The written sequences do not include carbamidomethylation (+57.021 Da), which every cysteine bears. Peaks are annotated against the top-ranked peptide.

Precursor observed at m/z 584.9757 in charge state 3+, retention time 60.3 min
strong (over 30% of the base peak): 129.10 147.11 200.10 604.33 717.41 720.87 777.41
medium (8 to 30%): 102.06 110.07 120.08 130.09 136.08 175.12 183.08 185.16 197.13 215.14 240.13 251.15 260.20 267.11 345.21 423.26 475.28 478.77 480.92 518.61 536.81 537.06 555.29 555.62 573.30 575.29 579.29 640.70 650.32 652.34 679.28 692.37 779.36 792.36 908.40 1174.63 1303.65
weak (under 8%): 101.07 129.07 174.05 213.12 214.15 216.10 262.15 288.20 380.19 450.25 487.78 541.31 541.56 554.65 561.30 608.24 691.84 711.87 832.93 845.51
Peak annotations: 147.11 y1 +K; 260.20 y2 +L; 475.28 y4 +SQ; 604.33 y5 +E; 717.41 y6 +L; 845.51 y7 +K; 423.26 y7++; 487.78 y8++ +E; 1174.63 y10 +AE; 1303.65 y11 +E; 652.34 y11++; 720.87 y12++ +H; 480.92 y12+++; 777.41 y13++ +L; 518.61 y13+++; 561.30 y14+++ +Q; 200.10 b2 +AQ; 450.25 b4 +LH; 579.29 b5 +E; 650.32 b6 +A; 779.36 b7 +E; 908.40 b8 +E; 575.29 b10++ +KL; 129.10 y1-H2O; 130.09 y1-NH3; 478.77 y8-H2O++; 711.87 y12-H2O++; 832.93 y14-NH3++; 183.08 b2-NH3; 216.10 internal-SQ; 251.15 internal-LH; 267.11 internal-HE; 380.19 internal-LHE; 101.07 immonium Q; 102.06 immonium E; 110.07 immonium H
Leading candidate: AQLHEAEEKLESQLK (99%)
Mods: none
Molecular formula: C75H125N21O27
Calculated mass: 1751.9054 Da
Error: -0.1 ppm
Residues whose order the peaks leave open: S12-Q13

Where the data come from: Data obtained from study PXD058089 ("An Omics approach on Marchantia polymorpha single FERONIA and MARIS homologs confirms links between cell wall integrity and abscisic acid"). The analysed material came from Marchantia polymorpha. enzyme=trypsin. Acquisition: HCD on Q Exactive Plus.